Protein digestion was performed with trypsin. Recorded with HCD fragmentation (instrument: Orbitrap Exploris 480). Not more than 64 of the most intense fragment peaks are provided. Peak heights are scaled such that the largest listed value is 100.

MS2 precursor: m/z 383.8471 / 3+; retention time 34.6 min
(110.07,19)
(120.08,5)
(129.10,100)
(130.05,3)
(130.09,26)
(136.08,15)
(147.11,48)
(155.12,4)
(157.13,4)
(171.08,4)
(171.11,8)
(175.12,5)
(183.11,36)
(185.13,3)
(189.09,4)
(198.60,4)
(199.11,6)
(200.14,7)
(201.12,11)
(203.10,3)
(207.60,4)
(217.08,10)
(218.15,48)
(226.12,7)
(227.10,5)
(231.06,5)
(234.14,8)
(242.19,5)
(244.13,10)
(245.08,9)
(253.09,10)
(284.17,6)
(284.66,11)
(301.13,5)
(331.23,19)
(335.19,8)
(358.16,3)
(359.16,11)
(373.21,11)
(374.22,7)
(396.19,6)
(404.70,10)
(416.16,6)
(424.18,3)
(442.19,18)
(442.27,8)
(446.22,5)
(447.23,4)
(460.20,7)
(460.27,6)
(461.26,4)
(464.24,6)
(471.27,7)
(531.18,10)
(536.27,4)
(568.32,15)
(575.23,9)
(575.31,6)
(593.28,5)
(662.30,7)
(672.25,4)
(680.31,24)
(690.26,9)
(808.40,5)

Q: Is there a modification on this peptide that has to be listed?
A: Modifications to report: none.

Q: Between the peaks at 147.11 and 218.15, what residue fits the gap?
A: With a residue mass of 71.04, alanine (A) matches the gap of 71.04.

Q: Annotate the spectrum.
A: 129.10 (y1-18), 130.09 (y1-17), 147.11 (y1), 171.08 (b3-18^2), 200.14 (y2-18), 201.12 (y2-17), 218.15 (y2), 226.12 (b2-18), 227.10 (b2-17), 244.13 (b2), 331.23 (y3), 358.16 (DEI internal), 359.16 (b3), 396.19 (y7^2), 442.19 (b4-18), 442.27 (y4-18), 460.20 (b4), 460.27 (y4), 575.23 (b5), 672.25 (b6-18), 690.26 (b6)

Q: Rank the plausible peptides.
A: {"KDDTDDEIAK": "almost certain, 99%"}

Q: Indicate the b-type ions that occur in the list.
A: b2, b3, b4, b5 and b6.

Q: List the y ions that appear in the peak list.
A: y1, y2, y3, y4 and y7.